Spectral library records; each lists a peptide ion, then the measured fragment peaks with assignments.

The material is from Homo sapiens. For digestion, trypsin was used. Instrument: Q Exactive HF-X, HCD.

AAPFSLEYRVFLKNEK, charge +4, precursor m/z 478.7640
(136.075 6%) <Y immonium>
(143.081 14%) <b2>
(143.118 2%)
(147.113 9%) <y1>
(173.129 14%)
(175.119 12%)
(187.143 3%)
(199.180 82%)
(201.123 5%)
(207.112 5%)
(215.139 6%)
(217.133 29%)
(220.709 4%)
(227.175 33%)
(235.107 5%)
(243.133 6%)
(245.128 10%)
(258.144 4%) <y2-H2O>
(276.153 3%) <y2>
(288.202 7%)
(332.161 3%) <internal PFS>
(356.216 3%)
(373.170 3%) <y3-NH3>
(390.197 7%) <y3>
(399.562 9%) <y9^3>
(400.232 3%)
(401.288 6%)
(422.249 2%)
(438.991 3%)
(443.245 27%) <y14^4>
(443.495 23%) <y14^4+i>
(445.274 3%)
(472.323 14%)
(496.760 3%)
(501.815 3%)
(509.284 6%) <y12^3>
(514.259 3%)
(518.291 5%) <y4>
(548.305 3%)
(556.292 2%)
(558.306 5%) <y13^3>
(590.658 8%) <y14^3>
(598.844 8%) <y9^2>
(601.367 25%)
(644.402 3%)
(654.363 2%) <y10-H2O^2>
(663.364 13%) <y10^2>
(690.366 3%)
(699.373 3%)
(712.398 8%)
(713.389 2%)
(719.905 13%) <y11^2>
(730.408 100%)
(754.407 3%)
(754.910 4%) <y12-NH3^2>
(755.398 3%)
(763.421 33%) <y12^2>
(827.943 2%) <y13-H2O^2>
(828.440 3%) <y13-NH3^2>
(836.954 16%) <y13^2>
(843.491 19%)
(1136.641 2%)
(1820.159 4%)
(1820.775 3%)
Probability correct: 99%